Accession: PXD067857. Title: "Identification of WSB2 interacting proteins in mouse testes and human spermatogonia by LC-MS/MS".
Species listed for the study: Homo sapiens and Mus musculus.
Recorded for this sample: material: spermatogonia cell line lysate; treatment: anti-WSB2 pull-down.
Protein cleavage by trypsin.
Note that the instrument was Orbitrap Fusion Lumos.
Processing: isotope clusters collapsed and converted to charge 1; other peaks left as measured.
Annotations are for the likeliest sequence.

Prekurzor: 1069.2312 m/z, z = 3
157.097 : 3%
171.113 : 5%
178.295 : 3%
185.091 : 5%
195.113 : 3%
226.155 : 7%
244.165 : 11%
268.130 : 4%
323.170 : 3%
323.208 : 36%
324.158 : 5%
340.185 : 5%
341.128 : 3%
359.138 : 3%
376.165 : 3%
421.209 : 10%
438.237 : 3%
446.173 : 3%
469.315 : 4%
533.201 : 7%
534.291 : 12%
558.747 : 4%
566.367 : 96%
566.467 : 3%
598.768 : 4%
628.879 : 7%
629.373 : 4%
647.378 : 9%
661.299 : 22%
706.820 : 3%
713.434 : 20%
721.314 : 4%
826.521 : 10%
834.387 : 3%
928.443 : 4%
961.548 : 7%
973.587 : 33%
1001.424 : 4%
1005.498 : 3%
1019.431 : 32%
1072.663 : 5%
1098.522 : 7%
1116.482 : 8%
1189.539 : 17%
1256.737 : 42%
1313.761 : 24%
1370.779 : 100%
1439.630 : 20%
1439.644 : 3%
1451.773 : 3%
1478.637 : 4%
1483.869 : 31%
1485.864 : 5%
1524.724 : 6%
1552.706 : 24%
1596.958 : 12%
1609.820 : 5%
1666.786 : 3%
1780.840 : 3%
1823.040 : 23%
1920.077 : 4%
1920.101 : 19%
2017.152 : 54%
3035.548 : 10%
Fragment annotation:
157.097 → internal-PS-CO
171.113 → b2
185.091 → internal-PS
195.113 → internal-PP
226.155 → y2-H2O
244.165 → y2
323.208 → internal-PPK
340.185 → internal-PEL
341.128 → internal-PTC(+57.02)-H2O
359.138 → internal-PTC(+57.02)
376.165 → internal-C(+57.02)SK
421.209 → internal-PPPE
438.237 → b5-H2O
446.173 → internal-PSTC(+57.02)
469.315 → y4
533.201 → internal-PSTC(+57.02)S
534.291 → internal-PPPEL
566.367 → y5
628.879 → y11²⁺
647.378 → internal-PPPELL
661.299 → internal-PSTC(+57.02)SK
713.434 → y6
826.521 → y7
928.443 → b9
973.587 → y8
1072.663 → y9
1189.539 → b11
1256.737 → y11
1313.761 → y12
1370.779 → y13
1483.869 → y14
1596.958 → y15
1823.040 → y17
1920.101 → y18
2017.152 → y19
3035.548 → y28
Rank 1: VAPSTC(+57.02)SKPTC(+57.02)PPPELLGGPSVFIFPPKPK
ID confidence: 99%
Modifications: carbamidomethylation on C6 and carbamidomethylation on C11
Molecular formula: C148H233N35O40S2
Calculated monoisotopic mass: 3204.6715 Da
Explained intensity: 78%
Bonds covered: 17 of 29
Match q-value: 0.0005